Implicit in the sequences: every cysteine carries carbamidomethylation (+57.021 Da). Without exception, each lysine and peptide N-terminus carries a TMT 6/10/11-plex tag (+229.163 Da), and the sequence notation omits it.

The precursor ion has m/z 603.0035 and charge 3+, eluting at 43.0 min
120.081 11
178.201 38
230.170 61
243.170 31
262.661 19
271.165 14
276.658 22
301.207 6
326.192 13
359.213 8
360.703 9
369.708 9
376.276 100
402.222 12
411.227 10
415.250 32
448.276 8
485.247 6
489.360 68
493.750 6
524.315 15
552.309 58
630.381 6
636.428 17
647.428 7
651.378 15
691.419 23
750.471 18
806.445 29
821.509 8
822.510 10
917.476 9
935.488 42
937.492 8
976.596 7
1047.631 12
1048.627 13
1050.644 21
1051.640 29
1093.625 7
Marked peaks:
y1+ +K: 376.276
y2+ +L: 489.360
y3+ +F: 636.428
y4+ +N: 750.471
y5+ +A: 821.509
b1+ +A: 301.207
b2+ +N: 415.250
b3+ +H: 552.309
b3++: 276.658
b4+ +V: 651.378
b4++: 326.192
b5++ +S: 369.708
b7++ +TM[Oxidation]: 493.750
b5-H2O++: 360.703
b6-H2O++: 411.227
a3+: 524.315
F immonium: 120.081
intact tag: 230.170
Putative peptide: ANHVSTM[Oxidation]ANFLK (0.99)
Formula: C74[13C]8H133N19[15N]2O22S
Theoretical neutral mass: 1805.9864 Da
Precursor error: +1.3 ppm
Explained intensity: 57%
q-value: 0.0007
Precursor neutral mass: 1805.989 Da
Termini: one end was not made by the enzyme
Residues whose order the peaks leave open: T6-M7

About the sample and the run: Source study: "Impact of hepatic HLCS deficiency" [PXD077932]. Organism: Mus musculus. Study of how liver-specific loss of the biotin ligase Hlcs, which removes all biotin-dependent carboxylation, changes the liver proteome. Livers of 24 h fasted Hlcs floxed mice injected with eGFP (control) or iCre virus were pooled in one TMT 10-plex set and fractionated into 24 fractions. Protein cleavage by trypsin. The spectra come from Orbitrap Fusion Lumos, and fragmentation was by HCD.